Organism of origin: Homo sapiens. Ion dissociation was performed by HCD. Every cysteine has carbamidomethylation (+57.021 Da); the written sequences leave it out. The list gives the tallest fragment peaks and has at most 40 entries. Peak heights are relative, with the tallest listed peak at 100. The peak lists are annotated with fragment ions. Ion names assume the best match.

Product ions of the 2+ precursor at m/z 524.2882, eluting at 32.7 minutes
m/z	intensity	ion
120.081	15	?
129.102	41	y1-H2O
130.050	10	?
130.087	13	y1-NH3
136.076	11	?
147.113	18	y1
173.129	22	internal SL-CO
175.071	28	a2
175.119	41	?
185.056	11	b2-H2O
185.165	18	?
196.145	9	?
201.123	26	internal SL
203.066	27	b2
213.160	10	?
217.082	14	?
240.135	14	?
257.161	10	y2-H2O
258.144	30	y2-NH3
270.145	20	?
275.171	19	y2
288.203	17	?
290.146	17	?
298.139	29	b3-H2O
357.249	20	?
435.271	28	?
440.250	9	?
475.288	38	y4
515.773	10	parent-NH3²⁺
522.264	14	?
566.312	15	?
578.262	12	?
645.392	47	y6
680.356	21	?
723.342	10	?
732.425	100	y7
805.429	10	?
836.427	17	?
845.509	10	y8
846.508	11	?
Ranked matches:
1. DSLSGISLQK 0.99
Theoretical neutral mass: 1046.5608 Da; Intensity explained: 57%; Backbone bonds with an ion: 6 of 9; Order not shown by the fragments: D1-S2, G5-I6, S7-L8